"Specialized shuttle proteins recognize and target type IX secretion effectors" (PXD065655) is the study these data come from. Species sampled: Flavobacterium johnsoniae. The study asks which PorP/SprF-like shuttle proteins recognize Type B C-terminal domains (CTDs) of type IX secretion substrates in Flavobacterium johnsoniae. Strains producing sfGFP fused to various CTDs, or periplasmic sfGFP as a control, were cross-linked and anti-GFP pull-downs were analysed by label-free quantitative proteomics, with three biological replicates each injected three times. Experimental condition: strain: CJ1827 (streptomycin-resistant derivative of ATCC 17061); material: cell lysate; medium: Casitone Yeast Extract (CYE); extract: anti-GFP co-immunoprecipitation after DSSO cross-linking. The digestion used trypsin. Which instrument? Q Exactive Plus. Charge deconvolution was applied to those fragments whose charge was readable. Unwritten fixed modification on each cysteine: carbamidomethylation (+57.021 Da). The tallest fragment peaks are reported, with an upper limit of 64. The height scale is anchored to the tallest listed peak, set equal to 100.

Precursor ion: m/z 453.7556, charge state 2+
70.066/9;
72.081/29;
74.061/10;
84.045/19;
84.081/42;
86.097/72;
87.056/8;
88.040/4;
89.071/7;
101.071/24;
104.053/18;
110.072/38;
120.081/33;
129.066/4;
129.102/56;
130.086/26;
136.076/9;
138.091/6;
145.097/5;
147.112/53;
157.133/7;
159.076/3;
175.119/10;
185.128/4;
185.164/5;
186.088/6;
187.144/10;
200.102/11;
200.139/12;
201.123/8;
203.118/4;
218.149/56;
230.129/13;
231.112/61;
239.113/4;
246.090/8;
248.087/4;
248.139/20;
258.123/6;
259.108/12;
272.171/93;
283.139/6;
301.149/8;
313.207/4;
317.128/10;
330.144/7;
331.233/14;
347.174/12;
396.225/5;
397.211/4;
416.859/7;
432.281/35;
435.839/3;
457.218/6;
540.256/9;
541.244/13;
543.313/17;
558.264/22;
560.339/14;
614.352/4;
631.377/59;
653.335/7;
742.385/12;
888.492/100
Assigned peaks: {"74.061": "imm. T", "84.045": "imm. Q-NH3", "84.081": "imm. K-NH3", "86.097": "imm. L/I", "101.071": "a1", "120.081": "imm. F", "129.102": "y1-H2O", "130.086": "y1-NH3", "147.112": "y1", "157.133": "IA-CO internal", "185.128": "IA internal", "200.102": "AQ internal", "200.139": "y2-H2O", "201.123": "y2-NH3", "218.149": "y2", "248.139": "a2", "258.123": "b2-H2O", "259.108": "b2-NH3", "283.139": "AQT-H2O internal", "301.149": "AQT internal", "330.144": "b3-NH3", "331.233": "y3", "347.174": "b3", "432.281": "y4", "457.218": "b4-H2O", "543.313": "y5-NH3", "558.264": "b5-H2O", "560.339": "y5", "614.352": "y6-NH3", "631.377": "y6", "742.385": "b7-H2O"}
Suggested sequence: QFAQTIAK
Confidence in the match: 99%
PTMs: none
Formula: C41H67N11O12
Calculated mass: 905.4971 Da
Error: -0.5 ppm
Matched intensity: 57%
Bonds covered: 6 of 7
Order not shown by the fragments: Q1-F2